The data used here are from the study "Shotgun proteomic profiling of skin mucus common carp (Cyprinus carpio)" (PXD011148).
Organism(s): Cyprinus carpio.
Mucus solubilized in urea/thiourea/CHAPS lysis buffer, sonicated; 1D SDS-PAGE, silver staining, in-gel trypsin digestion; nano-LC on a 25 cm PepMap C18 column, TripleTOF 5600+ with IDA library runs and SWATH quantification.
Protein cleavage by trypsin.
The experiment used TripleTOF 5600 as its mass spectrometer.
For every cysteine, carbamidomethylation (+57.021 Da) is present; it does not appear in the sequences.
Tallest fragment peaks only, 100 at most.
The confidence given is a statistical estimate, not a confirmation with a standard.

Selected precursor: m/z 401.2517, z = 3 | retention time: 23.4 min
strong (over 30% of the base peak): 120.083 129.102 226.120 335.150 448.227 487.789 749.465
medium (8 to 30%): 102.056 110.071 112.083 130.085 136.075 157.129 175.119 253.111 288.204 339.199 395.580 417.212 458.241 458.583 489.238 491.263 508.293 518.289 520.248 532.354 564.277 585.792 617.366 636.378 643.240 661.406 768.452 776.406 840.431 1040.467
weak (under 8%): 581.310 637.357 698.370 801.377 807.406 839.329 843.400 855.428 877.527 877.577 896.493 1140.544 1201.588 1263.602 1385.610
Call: KVPQLKGYLR, probability 0.99
Modifications: none
Precursor error: -0.8 ppm
Explained intensity: 27%
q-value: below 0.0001
Peak assignments:
m/z 175.119: y1+
m/z 288.204: y2+
m/z 508.293: y4+
m/z 636.378: y5+
m/z 749.465: y6+
m/z 877.527: y7+
m/z 487.789: y8++
m/z 491.263: y4-NH3+
m/z 395.580: prec-NH3+++
m/z 136.075: Imm-Y